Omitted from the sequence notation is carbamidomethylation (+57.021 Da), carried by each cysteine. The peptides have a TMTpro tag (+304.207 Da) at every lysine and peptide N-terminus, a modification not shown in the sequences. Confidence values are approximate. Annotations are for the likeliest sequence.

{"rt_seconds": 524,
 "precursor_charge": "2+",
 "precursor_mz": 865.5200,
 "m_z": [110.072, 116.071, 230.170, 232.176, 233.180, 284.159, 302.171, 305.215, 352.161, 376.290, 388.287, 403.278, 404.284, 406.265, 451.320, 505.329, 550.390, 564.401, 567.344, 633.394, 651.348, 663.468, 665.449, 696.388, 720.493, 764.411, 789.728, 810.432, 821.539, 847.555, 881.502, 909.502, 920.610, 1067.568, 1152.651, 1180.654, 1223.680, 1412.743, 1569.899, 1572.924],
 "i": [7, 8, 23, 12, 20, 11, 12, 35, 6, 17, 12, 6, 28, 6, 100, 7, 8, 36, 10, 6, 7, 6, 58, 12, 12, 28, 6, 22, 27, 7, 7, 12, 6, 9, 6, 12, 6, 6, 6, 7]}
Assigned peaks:
451.320: y1
550.390: y2
663.468: y3
720.493: y4
821.539: y5
920.610: y6
404.284: b1
567.344: b2
696.388: b3
810.432: b4
909.502: b5
1067.568: b7
1180.654: b8
376.290: a1
881.502: a5
1152.651: a8
305.215: cleaved tag
Peptide call: VYENVTGLVK
Confidence: very high
Runners-up: none in contention
Mods: only the fixed ones; Calculated mass: 1729.0271 Da; Precursor mass error: -1.0 ppm; Matched intensity: 52%; Backbone bonds with an ion: 9 of 9; Species: Homo sapiens; Precursor neutral mass: 1729.025 Da

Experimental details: This one is from Homo sapiens. Sample details: run type: fraction series; material: spinal cord tissue; extract: high-pH reversed-phase peptide fraction; fraction: 05. The digest was prepared with trypsin. Instrument: Orbitrap Astral; fragmentation: HCD.